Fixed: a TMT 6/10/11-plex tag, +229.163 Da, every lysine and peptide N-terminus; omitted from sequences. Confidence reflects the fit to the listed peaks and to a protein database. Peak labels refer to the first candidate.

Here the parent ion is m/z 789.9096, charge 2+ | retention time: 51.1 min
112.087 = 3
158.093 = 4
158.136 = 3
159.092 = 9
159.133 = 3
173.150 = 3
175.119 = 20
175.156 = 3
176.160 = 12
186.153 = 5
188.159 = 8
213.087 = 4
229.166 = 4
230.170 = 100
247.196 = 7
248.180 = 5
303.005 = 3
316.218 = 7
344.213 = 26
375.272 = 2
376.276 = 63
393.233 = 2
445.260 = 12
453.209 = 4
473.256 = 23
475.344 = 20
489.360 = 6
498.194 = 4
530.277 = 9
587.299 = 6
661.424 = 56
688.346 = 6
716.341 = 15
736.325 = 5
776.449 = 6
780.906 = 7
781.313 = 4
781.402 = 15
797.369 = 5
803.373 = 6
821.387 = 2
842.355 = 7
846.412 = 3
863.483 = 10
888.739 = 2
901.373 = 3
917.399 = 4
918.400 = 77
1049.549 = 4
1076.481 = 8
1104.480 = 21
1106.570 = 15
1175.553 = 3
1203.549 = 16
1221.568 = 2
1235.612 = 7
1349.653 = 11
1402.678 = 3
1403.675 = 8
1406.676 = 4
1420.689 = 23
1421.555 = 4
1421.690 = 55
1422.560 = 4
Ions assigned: 159.092: Imm-W; 230.170: whole tag; 316.218: a1; 344.213: b1; 376.276: y1; 445.260: a2; 473.256: b2; 475.344: y2; 530.277: b3; 587.299: b4; 661.424: y3; 688.346: a5; 716.341: b5; 776.449: y4; 780.906: prec-H2O++; 781.402: prec-NH3++; 803.373: b6; 863.483: y5; 901.373: b7-NH3; 918.400: b7; 1049.549: y7; 1076.481: a8; 1104.480: b8; 1106.570: y8; 1175.553: a9; 1203.549: b9; 1235.612: y9
Match: NEGGESDWVK
Confidence in the match: 99%
PTMs: only the fixed ones | Formula: C63[13C]8H109N15[15N]2O23 | Calculated mass: 1577.8091 Da | Protein's organism: Equus caballus

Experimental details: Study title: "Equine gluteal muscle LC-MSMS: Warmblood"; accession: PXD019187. Biological source: Equus caballus. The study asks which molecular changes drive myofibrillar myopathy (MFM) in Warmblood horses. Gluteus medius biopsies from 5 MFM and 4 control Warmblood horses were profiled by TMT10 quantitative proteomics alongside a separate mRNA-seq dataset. The proteins underwent trypsin digestion. Data were collected on Q Exactive HF.